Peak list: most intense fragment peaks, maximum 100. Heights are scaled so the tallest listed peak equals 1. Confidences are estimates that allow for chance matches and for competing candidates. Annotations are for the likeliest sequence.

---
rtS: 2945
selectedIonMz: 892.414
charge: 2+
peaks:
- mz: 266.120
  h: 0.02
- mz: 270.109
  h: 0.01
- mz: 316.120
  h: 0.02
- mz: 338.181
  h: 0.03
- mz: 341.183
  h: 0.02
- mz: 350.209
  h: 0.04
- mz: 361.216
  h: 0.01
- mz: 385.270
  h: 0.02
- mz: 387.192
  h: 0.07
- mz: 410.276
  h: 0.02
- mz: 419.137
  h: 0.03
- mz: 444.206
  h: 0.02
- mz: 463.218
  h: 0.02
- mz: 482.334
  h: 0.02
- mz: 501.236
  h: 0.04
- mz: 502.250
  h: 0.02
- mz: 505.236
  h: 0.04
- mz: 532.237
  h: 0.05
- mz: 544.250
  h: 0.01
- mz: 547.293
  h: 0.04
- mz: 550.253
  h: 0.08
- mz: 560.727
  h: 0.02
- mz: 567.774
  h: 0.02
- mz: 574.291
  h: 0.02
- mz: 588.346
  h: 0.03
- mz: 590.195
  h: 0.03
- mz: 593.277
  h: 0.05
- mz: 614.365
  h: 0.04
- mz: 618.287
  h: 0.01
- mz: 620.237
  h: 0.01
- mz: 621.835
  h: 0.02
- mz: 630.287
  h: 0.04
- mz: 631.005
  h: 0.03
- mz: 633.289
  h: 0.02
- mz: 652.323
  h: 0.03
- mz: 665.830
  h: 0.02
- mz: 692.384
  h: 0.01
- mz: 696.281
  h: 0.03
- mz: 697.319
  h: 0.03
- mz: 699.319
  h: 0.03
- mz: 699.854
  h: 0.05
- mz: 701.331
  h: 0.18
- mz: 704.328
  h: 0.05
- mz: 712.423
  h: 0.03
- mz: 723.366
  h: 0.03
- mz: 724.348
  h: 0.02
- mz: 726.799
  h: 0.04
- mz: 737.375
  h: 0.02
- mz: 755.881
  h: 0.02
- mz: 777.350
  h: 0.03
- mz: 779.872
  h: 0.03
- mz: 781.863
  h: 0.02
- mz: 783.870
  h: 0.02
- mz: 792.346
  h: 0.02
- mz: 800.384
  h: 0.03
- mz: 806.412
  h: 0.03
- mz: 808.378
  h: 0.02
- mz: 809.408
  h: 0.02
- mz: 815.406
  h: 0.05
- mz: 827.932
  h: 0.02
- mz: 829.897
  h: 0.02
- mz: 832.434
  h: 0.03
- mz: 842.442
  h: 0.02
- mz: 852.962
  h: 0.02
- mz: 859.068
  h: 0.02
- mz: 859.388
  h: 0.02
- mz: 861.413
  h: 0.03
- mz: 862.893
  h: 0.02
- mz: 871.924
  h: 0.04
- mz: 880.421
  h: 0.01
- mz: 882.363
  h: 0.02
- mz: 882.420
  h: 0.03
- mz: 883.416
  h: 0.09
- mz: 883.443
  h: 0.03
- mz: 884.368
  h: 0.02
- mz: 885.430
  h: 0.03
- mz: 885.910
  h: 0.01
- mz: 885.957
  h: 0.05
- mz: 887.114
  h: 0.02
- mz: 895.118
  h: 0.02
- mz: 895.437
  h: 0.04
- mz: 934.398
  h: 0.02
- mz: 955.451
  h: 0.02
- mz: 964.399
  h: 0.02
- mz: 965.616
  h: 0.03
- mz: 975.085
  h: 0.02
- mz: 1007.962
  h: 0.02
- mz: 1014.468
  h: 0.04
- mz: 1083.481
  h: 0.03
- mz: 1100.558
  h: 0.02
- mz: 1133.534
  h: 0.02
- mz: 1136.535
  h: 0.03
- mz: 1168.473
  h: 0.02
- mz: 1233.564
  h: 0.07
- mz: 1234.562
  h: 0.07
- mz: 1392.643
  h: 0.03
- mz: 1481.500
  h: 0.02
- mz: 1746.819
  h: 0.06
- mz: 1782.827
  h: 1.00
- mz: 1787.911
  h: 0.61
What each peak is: 338.181 y2 +YR | 501.236 y3 +Y | 630.287 y4 +E | 1133.534 y9 | 1234.562 y10 +T | 699.319 y11^2 +Y | 387.192 b4 | 550.253 b5 +Y | 783.870 y13-NH3^2 | 270.109 b3-H2O | 532.237 b5-H2O | 633.289 b6-H2O | 704.328 b7-H2O | 1136.535 b11-H2O | 883.416 precursor-H2O^2
Match: EASVYTAMTISEYYR - 0.90
Calculated monoisotopic mass: 1782.8135 Da
Intensity explained: 15%
Cleavages seen: 6 of 14
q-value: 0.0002

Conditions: The proteins were cleaved with trypsin. Spectra from timsTOF Pro.